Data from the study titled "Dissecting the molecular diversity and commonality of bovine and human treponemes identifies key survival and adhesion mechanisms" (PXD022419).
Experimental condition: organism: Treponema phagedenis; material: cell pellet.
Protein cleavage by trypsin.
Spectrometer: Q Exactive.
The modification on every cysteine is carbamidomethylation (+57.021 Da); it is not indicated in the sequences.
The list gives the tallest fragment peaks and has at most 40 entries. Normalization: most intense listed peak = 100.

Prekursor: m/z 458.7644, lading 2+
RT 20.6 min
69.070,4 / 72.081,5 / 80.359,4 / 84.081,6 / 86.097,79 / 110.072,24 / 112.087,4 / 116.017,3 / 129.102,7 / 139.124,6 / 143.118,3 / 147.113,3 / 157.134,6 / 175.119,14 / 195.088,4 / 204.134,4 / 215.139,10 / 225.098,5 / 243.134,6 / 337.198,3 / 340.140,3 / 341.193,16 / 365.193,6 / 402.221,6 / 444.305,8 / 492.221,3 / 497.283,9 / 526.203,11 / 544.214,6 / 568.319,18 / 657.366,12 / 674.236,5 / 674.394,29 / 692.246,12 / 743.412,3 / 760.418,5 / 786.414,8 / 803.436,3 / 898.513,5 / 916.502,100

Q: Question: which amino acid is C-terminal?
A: The residue is arginine (R).

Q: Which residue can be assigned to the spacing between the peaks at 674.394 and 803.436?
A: A difference of 129.042 is observed; it matches glutamate (E), residue mass 129.043.

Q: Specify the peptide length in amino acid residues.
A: 7 amino acid residues.

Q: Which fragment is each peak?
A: 175.119 y1+, 444.305 y3+, 674.394 y5+, 803.436 y6+, 402.221 y6++, 243.134 b2+, 657.366 y5-NH3+, 786.414 y6-NH3+, 215.139 a2+, 86.097 L/I immonium, 112.087 R-NH3 immonium

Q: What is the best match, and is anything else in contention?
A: IETELRR
Estimated probability: 90%
Could also be: none
Probable second peptide in the scan: HSYSCGIAGVHGK [z=3] - 147.113 y1+, 204.134 y2+, 225.098 b2+, 341.193 y3+, 497.283 y5+, 568.319 y6+, 692.246 b6+